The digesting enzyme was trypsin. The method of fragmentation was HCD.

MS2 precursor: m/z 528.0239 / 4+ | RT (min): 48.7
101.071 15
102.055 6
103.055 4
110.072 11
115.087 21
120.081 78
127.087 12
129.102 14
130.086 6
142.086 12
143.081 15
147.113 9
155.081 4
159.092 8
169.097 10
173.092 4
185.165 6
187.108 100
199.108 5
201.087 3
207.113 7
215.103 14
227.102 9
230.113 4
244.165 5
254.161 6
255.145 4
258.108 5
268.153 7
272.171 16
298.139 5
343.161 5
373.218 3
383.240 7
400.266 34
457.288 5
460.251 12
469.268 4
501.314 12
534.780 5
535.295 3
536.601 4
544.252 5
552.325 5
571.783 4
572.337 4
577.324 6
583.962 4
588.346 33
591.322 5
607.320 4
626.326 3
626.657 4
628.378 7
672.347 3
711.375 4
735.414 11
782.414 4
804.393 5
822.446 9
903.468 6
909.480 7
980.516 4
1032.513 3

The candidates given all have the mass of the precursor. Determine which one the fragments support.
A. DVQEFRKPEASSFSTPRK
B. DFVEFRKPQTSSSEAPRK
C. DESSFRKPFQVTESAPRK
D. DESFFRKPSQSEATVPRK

A - DVQEFRKPEASSFSTPRK. A count of matched b and y ions gives 11 for A, 2 for B, 2 for C and 2 for D.

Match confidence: 99%
What each peak is: [(101.071, "imm(Q)"), (102.055, "imm(E)"), (120.081, "imm(F)"), (129.102, "y1-H2O"), (130.086, "y1-NH3"), (147.113, "y1"), (173.092, "internal EA-CO"), (187.108, "a2"), (199.108, "internal TP"), (201.087, "internal EA"), (215.103, "b2"), (227.102, "internal PE"), (230.113, "internal QE-CO"), (254.161, "internal PR"), (258.108, "internal QE"), (298.139, "internal PEA"), (343.161, "b3"), (383.240, "y3-NH3"), (400.266, "y3"), (501.314, "y4"), (588.346, "y5"), (735.414, "y6"), (822.446, "y7"), (903.468, "b7"), (909.480, "y8"), (980.516, "y9")]